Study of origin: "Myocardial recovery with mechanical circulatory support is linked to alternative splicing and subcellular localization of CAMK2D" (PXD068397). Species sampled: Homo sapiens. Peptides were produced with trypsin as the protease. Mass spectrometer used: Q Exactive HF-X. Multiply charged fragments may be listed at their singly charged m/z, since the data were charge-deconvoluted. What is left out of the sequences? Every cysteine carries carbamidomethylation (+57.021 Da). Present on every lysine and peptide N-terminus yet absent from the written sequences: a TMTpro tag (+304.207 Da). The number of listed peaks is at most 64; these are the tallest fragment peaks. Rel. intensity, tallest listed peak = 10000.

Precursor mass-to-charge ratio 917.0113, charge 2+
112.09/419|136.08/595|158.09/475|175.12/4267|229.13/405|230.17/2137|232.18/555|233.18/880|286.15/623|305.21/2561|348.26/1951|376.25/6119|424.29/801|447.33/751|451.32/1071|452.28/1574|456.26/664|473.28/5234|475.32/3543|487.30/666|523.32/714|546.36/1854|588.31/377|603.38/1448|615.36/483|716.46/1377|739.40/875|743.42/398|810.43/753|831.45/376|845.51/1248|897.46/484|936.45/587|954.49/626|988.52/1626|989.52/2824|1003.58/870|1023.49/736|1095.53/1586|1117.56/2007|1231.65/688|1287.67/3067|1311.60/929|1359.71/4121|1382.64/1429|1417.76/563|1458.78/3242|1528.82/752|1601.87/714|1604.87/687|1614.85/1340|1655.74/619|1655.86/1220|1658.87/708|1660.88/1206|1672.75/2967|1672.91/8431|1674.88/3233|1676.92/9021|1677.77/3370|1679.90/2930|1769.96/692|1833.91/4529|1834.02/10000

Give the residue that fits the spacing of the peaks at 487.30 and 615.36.
The residue matching the gap of 128.06 is glutamine (Q), residue mass 128.06.

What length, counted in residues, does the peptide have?
15 residues.

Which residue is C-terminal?
R (arginine).

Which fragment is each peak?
{"b1": 376.25, "y1": 175.12, "b2": 475.32, "y12": 1287.67, "whole tag": 305.21, "y10": 1117.56, "a1": 348.26, "b3": 546.36, "y9": 988.52, "b4": 603.38, "b5": 716.46, "b6": 845.51, "b8": 1003.58, "a2": 447.33, "y4": 487.30, "y2-17": 286.15, "b12": 1417.76, "y5": 615.36, "y1-17": 158.09, "R-17 immonium": 112.09, "y6": 743.42}

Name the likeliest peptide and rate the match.
- AVAGLEGTSQQALQR	0.99

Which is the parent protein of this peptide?
Unconventional myosin-XVIIIb (MYO18B, Q8IUG5), residues 1142 to 1156.

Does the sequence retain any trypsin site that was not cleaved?
There are none.

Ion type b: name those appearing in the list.
b1, b2, b3, b4, b5, b6, b8 and b12.

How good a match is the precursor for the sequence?
From the calculated m/z, 917.0111, an error of +0.2 ppm follows.